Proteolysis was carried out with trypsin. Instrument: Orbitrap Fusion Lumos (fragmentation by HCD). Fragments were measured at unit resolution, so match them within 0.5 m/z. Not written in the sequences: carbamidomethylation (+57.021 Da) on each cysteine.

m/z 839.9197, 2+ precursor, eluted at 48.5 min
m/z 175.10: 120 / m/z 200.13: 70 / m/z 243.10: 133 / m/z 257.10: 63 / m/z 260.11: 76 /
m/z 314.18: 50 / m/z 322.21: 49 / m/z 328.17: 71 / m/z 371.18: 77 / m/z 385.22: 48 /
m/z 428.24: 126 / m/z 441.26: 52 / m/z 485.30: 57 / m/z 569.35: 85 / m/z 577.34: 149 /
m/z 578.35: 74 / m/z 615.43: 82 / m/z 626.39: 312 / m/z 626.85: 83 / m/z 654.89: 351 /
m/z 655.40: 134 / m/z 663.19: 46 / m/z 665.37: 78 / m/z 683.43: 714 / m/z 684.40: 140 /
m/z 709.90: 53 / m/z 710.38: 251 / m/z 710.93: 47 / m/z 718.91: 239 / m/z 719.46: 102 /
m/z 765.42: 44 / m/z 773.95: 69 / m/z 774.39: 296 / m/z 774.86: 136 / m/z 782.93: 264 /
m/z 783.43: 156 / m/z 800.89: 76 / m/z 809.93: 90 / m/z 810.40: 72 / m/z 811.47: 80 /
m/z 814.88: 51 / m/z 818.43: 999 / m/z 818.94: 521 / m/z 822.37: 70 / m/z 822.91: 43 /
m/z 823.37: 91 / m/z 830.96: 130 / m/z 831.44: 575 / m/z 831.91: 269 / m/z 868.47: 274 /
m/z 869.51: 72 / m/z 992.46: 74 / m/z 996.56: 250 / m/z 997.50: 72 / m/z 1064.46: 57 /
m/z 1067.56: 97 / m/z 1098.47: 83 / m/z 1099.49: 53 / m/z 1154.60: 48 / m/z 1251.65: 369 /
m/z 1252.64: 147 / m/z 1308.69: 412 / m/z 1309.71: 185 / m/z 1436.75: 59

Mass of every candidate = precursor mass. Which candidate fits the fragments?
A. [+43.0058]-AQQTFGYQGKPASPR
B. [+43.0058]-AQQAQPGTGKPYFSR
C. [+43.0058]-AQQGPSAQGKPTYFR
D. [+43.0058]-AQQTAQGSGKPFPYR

C
Ion types: b and y; matched: 9 for A, 8 for B, 20 for C and 9 for D.

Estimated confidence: probable
Peak labels:
175.10 y1
243.10 b2
322.21 y2
371.18 b3
428.24 b4
485.30 y3
569.35 y4-NH3
626.39 y11++
654.89 y12++
683.43 y5
684.40 y5 13C
709.90 y13-H2O++
718.91 y13++
773.95 y14-H2O++
782.93 y14++
830.96 precursor-H2O++
868.47 y7 or b9
996.56 y8 or b10
1067.56 y9
1154.60 y10
1251.65 y11
1252.64 y11 13C
1308.69 y12
1309.71 y12 13C
1436.75 y13